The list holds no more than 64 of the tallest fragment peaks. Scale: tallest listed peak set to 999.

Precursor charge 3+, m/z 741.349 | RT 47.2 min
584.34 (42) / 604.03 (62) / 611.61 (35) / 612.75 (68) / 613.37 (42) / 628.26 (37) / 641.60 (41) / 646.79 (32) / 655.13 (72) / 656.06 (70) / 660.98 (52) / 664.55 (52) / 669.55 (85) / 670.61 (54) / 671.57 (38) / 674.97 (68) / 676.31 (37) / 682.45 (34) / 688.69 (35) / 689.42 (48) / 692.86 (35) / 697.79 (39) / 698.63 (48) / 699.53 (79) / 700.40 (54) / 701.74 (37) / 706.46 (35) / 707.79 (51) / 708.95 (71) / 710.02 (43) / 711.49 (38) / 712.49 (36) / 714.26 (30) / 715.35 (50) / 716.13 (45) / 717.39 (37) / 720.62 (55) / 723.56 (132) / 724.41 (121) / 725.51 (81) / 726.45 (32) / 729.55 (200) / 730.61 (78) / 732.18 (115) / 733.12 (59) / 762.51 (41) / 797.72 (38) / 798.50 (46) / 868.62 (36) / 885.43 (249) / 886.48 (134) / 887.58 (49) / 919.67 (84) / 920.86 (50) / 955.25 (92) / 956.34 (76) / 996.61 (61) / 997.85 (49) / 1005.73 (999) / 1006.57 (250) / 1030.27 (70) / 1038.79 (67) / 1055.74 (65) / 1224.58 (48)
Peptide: LVTAQDTHGEDGIGENFYQK
ID confidence: almost certain, 99%
Mods: none
Formula: C96H144N26O35
Calculated mass: 2221.0287 Da
Explained intensity: 40%
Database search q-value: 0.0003
Precursor neutral mass: 2221.025 Da
Peak identities:
y5	699.53
y7	885.43
y9	1055.74
y16^2	919.67
y17^2	955.25
y18^2	1005.73
b7	729.55
b13^2	669.55
b7 13C	730.61
y7 13C	886.48

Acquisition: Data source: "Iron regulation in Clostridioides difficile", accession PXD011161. Sample source (organism): Clostridioides difficile 050-P50-2011. Sample details: material: cells (cytoplasmic proteome); genotype: wild type; treatment: low iron; dose: 0.2 µM iron; time: exponential growth phase; medium: Clostridium difficile minimal medium (CDMM). Peptides were produced with trypsin as the protease. MS2 spectra: CID, acquired on LTQ Orbitrap Elite. Fragments were measured at unit resolution, so match them within 0.5 m/z.